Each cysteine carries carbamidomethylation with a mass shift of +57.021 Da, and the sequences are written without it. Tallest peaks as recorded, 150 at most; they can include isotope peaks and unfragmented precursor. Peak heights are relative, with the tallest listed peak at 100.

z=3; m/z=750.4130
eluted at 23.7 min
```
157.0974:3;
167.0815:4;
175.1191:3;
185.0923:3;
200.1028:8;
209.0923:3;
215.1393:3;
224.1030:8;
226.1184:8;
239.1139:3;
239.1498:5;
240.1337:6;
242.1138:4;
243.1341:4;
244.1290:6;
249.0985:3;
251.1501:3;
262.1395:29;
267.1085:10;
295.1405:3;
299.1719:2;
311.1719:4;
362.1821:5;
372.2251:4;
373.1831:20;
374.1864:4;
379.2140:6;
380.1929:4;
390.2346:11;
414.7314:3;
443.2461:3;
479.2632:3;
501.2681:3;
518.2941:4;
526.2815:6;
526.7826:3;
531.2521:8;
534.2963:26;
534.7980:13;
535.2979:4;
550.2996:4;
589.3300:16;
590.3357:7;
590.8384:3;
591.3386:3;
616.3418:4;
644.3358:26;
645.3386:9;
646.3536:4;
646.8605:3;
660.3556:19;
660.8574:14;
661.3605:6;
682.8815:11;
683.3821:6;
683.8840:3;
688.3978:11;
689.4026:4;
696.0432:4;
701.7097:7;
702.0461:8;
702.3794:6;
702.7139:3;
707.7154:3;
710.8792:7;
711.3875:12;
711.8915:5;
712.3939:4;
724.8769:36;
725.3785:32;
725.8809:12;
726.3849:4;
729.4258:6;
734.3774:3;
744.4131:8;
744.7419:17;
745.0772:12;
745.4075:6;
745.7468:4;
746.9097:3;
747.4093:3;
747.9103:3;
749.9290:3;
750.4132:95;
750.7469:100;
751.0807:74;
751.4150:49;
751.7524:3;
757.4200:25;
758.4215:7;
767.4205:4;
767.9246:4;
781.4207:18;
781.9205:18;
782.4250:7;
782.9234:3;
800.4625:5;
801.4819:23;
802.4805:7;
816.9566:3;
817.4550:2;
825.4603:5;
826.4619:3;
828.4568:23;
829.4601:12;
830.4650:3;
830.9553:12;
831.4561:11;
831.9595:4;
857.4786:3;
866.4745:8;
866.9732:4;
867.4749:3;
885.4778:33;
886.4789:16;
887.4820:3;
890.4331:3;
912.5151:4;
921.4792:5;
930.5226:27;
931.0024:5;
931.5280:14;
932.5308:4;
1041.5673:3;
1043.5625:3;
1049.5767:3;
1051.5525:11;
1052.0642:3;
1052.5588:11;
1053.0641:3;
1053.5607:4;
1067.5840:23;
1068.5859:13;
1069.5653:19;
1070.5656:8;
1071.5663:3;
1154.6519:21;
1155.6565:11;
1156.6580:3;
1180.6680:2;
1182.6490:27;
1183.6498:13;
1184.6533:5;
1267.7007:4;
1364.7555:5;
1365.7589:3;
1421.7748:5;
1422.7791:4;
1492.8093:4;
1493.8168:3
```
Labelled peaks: 262.1395 y2, 390.2346 y3, 518.2941 y4, 589.3300 y5, 688.3978 y6, 801.4819 y7, 930.5226 y8, 1067.5840 y9, 534.2963 y9^2+, 1180.6680 y10, 1267.7007 y11, 1364.7555 y12, 682.8815 y12^2+, 1421.7748 y13, 711.3875 y13^2+, 1492.8093 y14, 746.9097 y14^2+, 373.1831 b3, 531.2521 b5, 644.3358 b6, 757.4200 b7, 379.2140 b7^2+, 828.4568 b8, 414.7314 b8^2+, 885.4778 b9, 443.2461 b9^2+, 1069.5653 b11, 1182.6490 b12, 660.3556 b13^2+, 724.8769 b14^2+, 781.4207 b15^2+, 830.9553 b16^2+, 866.4745 b17^2+, 244.1290 y2-H2O, 372.2251 y3-H2O, 501.2681 y4-NH3, 912.5151 y8-H2O, 1049.5767 y9-H2O, 1051.5525 b11-H2O, 526.2815 b11-H2O^2+, 616.3418 a6, 729.4258 a7, 800.4625 a8, 857.4786 a9, 1041.5673 a11, 1154.6519 a12, 744.4131 prec-H2O^3+, 744.7419 prec-NH3^3+, 750.4132 prec^3+, 157.0974 int. PS-CO, 167.0815 int. PS-H2O, 185.0923 int. PS, 200.1028 int. AQ, 215.1393 int. TI, 224.1030 int. GPS-H2O, 226.1184 int. AGP, 239.1139 int. HE-CO, 242.1138 int. GPS, 243.1341 int. EL, 249.0985 int. HE-H2O, 251.1501 int. IH, 267.1085 int. HE, 299.1719 int. VAQ, 362.1821 int. IHE-H2O, 380.1929 int. IHE, 479.2632 int. HELV, 374.1864 b3 iso1, 526.7826 b11-H2O^2+ iso1, 534.7980 y9^2+ iso1, 535.2979 y9^2+ iso2, 590.3357 y5 iso1, 591.3386 y5 iso2, 645.3386 b6 iso1, 660.8574 b13^2+ iso1, 661.3605 b13^2+ iso2, 683.3821 y12^2+ iso1, 683.8840 y12^2+ iso2, 689.4026 y6 iso1, 711.8915 y13^2+ iso1, 712.3939 y13^2+ iso2, 725.3785 b14^2+ iso1, 725.8809 b14^2+ iso2, 726.3849 b14^2+ iso3, 745.0772 prec-NH3^3+ iso1, 745.4075 prec-NH3^3+ iso2, 745.7468 prec-NH3^3+ iso3, 747.4093 y14^2+ iso1, 747.9103 y14^2+ iso2, 750.7469 prec^3+ iso1, 751.0807 prec^3+ iso2, 751.4150 prec^3+ iso3, 758.4215 b7 iso1, 781.9205 b15^2+ iso1, 782.4250 b15^2+ iso2, 782.9234 b15^2+ iso3, 802.4805 y7 iso1, 829.4601 b8 iso1, 830.4650 b8 iso2, 831.4561 b16^2+ iso1, 831.9595 b16^2+ iso2, 866.9732 b17^2+ iso1, 867.4749 b17^2+ iso2, 886.4789 b9 iso1, 887.4820 b9 iso2, 931.5280 y8 iso1, 932.5308 y8 iso2, 1052.5588 b11-H2O iso1, 1053.5607 b11-H2O iso2, 1068.5859 y9 iso1, 1070.5656 b11 iso1, 1071.5663 b11 iso2, 1155.6565 a12 iso1, 1156.6580 a12 iso2, 1183.6498 b12 iso1, 1184.6533 b12 iso2, 1365.7589 y12 iso1, 1422.7791 y13 iso1, 1493.8168 y14 iso1
Potential peptides:
#1 RTDGTILAGPSIHELVAQKDK | 0.99
PTMs: none
Elemental formula: C97H165N29O32
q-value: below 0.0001
Source protein: Iron-regulated protein (VSAL_I1786, B6EN60)
Position in protein: 316-336
Protein's organism: Aliivibrio salmonicida

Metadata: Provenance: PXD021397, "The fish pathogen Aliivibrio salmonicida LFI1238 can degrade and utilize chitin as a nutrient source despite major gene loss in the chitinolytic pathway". organism=Aliivibrio salmonicida LFI1238. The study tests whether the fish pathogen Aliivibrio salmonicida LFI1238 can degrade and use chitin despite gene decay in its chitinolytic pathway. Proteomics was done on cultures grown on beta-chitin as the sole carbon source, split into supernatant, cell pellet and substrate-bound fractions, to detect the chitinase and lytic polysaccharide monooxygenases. Sample details: strain: LFI1238; medium: minimal medium with 1% beta-chitin as sole carbon source; time: mid-exponential phase. Digestion of the proteins employed trypsin. Run on Q Exactive, fragmented with HCD.